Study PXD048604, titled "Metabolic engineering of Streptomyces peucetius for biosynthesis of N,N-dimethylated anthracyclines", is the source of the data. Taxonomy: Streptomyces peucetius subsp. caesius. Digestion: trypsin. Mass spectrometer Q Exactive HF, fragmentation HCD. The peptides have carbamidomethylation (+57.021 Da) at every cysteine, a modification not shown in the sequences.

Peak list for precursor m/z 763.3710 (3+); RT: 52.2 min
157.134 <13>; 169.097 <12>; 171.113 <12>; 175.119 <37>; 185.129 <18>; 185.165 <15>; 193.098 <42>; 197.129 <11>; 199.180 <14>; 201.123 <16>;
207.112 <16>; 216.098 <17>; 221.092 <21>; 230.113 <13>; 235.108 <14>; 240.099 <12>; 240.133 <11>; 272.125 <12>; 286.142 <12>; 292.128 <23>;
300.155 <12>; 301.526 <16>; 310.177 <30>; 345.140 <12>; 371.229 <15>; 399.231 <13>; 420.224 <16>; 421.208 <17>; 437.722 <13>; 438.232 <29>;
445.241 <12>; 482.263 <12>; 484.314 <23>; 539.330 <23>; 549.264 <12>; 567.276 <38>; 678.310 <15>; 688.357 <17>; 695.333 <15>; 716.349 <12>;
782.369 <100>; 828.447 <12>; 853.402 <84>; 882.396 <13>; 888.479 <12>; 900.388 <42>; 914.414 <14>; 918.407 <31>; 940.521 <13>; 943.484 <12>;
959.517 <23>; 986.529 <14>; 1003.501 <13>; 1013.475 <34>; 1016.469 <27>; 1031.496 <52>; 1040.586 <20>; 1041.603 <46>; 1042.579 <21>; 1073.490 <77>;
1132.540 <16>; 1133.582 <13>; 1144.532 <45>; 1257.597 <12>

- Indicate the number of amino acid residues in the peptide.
  A total of 21 residues.

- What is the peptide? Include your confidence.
  VDALTTDDSILAGYASQEQYK, 99%

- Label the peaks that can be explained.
  310.177: y2, 438.232: y3, 567.276: y4, 695.333: y5, 782.369: y6, 853.402: y7, 1016.469: y8, 1073.490: y9, 1144.532: y10, 1257.597: y11, 286.142: b3, 399.231: b4, 716.349: b7, 918.407: b9, 1031.496: b10, 420.224: y3-H2O, 421.208: y3-NH3, 549.264: y4-H2O, 678.310: y5-NH3, 482.263: b5-H2O, 900.388: b9-H2O, 1013.475: b10-H2O, 371.229: a4, 688.357: a7, 1003.501: a10, 157.134: internal-AL-CO, 185.129: internal-AL, 193.098: internal-GY-CO, 201.123: internal-SI, 207.112: internal-YA-CO, 216.098: internal-SQ, 221.092: internal-GY, 235.108: internal-YA, 292.128: internal-QY, 300.155: internal-DAL, 345.140: internal-SQE

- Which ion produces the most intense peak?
  The ion observed at m/z 782.369 is y6. It represents the last 6 residues (SQEQYK), charge 1+.